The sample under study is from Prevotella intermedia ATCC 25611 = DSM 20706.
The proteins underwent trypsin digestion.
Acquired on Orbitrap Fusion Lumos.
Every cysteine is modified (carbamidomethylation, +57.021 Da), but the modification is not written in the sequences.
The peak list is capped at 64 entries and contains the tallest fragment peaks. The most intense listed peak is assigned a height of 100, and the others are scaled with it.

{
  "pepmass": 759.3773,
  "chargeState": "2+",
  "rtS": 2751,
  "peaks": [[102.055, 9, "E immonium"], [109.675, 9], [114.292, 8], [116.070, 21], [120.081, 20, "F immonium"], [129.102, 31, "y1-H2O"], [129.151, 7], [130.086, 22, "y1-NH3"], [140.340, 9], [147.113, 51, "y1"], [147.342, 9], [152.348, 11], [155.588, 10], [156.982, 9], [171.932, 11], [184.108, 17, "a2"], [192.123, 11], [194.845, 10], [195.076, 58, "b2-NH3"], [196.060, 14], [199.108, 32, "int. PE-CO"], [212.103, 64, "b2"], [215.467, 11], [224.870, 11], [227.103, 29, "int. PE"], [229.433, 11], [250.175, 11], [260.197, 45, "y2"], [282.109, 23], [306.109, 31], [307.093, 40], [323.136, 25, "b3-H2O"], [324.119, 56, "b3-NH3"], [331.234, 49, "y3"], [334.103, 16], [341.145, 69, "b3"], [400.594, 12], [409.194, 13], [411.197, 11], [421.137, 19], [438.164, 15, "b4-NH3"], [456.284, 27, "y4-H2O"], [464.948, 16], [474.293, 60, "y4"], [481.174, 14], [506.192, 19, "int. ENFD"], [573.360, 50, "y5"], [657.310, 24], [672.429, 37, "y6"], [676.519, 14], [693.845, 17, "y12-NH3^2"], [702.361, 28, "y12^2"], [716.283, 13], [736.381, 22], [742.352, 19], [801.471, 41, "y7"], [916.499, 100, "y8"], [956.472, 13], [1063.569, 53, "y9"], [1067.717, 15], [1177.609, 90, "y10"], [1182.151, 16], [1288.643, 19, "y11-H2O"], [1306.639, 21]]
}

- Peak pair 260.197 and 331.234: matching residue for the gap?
  The observed gap, 71.037, agrees with the residue mass of alanine (A), 71.037.

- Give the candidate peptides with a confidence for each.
  NPENFDEVVE(me)ALK
Estimated confidence: 0.90